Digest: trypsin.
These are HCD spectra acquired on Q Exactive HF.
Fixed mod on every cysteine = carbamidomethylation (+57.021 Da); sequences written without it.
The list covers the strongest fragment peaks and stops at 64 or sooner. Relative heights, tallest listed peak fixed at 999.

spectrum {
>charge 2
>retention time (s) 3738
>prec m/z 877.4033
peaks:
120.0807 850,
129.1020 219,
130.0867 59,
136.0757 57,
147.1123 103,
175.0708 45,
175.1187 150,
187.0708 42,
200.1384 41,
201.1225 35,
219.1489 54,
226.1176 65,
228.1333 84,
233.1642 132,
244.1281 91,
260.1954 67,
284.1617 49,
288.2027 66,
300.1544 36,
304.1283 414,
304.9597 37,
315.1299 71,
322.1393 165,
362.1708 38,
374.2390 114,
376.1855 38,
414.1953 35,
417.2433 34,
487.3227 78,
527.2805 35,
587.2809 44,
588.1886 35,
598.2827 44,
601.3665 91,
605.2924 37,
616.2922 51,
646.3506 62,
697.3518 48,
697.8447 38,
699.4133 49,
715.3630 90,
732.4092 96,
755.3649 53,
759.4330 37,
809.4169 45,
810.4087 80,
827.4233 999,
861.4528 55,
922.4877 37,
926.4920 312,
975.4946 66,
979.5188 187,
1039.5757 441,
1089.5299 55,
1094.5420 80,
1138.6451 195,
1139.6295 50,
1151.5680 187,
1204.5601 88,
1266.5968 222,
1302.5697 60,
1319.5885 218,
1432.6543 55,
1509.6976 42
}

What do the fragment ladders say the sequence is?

Precursor m/z = 877.4033, charge = 2+, neutral mass = 1752.792 Da.

The y ladder begins at 19.018 (water plus a proton) and is read from the C-terminus:
y1 147.1123: +128.0945 = K
y2 260.1954: +113.0831 = L/I
y3 374.2390: +114.0436 = N
y4 487.3227: +113.0837 = L/I
y5 601.3665: +114.0438 = N
y6 732.4092: +131.0427 = M
y7 861.4528: +129.0436 = E
y8 975.4946: +114.0418 = N
y9 1089.5299: +114.0353 = N
y10 1204.5601: +115.0302 = D
y11 1319.5885: +115.0284 = D
MH+ minus the last y ion: 434.21 = an unresolved gap

From a start of one proton (1.007), the b ions read from the N-terminal end:
b2 175.0708: +174.0635 = maybe S + S
b3 322.1393: +147.0685 = F

From b 322.1393, y 1319.5885 and the neutral mass: 113.08 = L/I

The steps fix [174.0635]FLDDNNEMNLNLK, where a mass stands for residues that they leave open. Leu and Ile weigh the same, so both are written L.

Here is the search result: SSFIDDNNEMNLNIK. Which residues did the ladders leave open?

SS accounts for the 174.0635 gap (calc. 174.064).
Peptide mass: 1752.799 Da (calculated).

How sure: confident
Fragment annotation:
147.1123 y1
260.1954 y2
374.2390 y3
487.3227 y4
601.3665 y5
732.4092 y6
861.4528 y7
975.4946 y8
1089.5299 y9
1204.5601 y10
1319.5885 y11
175.0708 b2
322.1393 b3
129.1020 y1-H2O
130.0867 y1-NH3
1302.5697 y11-NH3
304.1283 b3-H2O
376.1855 int(FID)
120.0807 imm F